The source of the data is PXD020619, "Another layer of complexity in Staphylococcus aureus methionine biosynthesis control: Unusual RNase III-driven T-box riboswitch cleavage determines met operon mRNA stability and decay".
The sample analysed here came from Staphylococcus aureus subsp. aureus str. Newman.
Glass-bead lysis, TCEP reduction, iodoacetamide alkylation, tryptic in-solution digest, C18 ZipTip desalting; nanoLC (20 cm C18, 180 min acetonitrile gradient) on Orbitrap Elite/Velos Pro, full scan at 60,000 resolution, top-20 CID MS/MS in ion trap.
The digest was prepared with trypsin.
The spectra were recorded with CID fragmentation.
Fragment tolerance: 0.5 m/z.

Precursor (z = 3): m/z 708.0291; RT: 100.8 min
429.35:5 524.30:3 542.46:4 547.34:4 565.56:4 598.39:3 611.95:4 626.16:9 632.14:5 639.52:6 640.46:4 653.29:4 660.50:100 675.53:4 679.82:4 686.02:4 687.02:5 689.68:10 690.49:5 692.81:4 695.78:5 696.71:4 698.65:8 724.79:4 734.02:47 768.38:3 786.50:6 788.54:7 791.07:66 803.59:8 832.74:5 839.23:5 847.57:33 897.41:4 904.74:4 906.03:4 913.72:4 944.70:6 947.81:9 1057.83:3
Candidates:
  LDSLLNFPETC[Carbamidomethyl]PHGGVIPR	high, 99%
Mods: carbamidomethylation on C11
Formula: C94H148N26O28S
Calculated monoisotopic mass: 2121.0677 Da
Error: -1.1 ppm
Explained intensity: 72%
Cleavages seen: 8 of 18
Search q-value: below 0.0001
Precursor neutral mass: 2121.065 Da
Fragment assignments:
429.35 b4
542.46 b5
598.39 y6
611.95 y11 2+
626.16 y17-H2O 3+
639.52 b6-NH3
660.50 y12 2+
734.02 y13 2+
786.50 b7-NH3
791.07 y14 2+
803.59 b7
832.74 y8
847.57 y15 2+
947.81 y17 2+